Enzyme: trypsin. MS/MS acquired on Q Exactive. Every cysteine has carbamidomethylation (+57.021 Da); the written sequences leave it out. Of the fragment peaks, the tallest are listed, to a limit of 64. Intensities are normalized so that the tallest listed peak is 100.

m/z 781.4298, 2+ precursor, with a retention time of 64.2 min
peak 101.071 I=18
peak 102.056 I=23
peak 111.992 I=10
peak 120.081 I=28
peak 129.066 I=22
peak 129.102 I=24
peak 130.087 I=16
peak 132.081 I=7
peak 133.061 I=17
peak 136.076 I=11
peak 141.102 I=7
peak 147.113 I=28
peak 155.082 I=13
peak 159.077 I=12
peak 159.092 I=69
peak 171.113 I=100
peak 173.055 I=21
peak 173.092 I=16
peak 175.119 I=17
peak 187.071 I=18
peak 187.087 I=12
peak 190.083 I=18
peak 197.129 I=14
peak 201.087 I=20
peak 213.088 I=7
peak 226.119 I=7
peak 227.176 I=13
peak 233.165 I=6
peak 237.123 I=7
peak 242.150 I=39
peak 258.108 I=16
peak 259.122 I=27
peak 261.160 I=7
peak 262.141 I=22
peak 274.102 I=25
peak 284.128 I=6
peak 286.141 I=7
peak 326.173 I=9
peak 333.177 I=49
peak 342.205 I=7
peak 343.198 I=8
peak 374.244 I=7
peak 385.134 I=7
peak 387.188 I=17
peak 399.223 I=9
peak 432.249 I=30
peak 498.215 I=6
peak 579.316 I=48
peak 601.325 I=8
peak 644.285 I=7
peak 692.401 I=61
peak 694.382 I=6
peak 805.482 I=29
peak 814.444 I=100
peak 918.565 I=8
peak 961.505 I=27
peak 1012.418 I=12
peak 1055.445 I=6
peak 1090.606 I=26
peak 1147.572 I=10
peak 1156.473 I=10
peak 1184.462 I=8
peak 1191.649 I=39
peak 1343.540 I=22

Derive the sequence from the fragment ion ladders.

Precursor neutral mass is 1560.845 Da (m/z 781.4298, charge state 2+).

The y-ion series, read from the C-terminus, with a start of 19.018 (water plus a proton):
y1 147.113: +128.095 = K
y2 262.141: +115.028 = D
y3 333.177: +71.036 = A
y4 432.249: +99.072 = V
y5 579.316: +147.067 = F
y6 692.401: +113.085 = L/I
y7 805.482: +113.081 = L/I
y8 918.565: +113.083 = L/I
y10 1090.606: +172.041 = possibly D + G (order not shown)
y11 1191.649: +101.043 = T
Difference between MH+ and the last y ion: 370.20 = a stretch of undetermined residues

b series from the N-terminal end, starting value H+ (1.007):
b2 171.113: +170.106 = possibly A + V, or G + L/I (order not shown)
b3 242.150: +71.037 = A
b(n) 644.285: +402.135 = a stretch of undetermined residues

The complement of y 1191.649 lies 129.06 from b 242.150: E

That gives (170.106 Da)AET(172.041 Da)LLLFVADK; these steps do not settle the rest. Mass does not tell L from I, so L stands for either.

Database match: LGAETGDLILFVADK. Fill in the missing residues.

170.106 Da is LG, whose residues add up to 170.106.
172.041 Da is GD, whose residues add up to 172.048.
Peptide mass: 1560.840 Da (calculated).

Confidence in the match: very strong, 99%
Fragment assignments:
y_1 +K	147.113
y_2 +D	262.141
y_3 +A	333.177
y_4 +V	432.249
y_5 +F	579.316
y_6 +L	692.401
y_7 +I	805.482
y_8 +L	918.565
y_10 +GD	1090.606
y_11 +T	1191.649
b_2 +LG	171.113
b_3 +A	242.150
b_7	644.285
y_1-H2O	129.102
y_1-NH3	130.087
int(GA-CO)	101.071
int(GA)	129.066
int(TG)	159.077
int(GD)	173.055
int(AE-CO)	173.092
int(AD)	187.071
int(AE)	201.087
int(LI)	227.176
int(LF-CO)	233.165
int(GAE)	258.108
int(LF)	261.160
int(TGD)	274.102
int(GDL)	286.141
int(DLI)	342.205
int(ILF)	374.244
int(TGDL)	387.188
int(GDLI)	399.223
immonium E	102.056
immonium F	120.081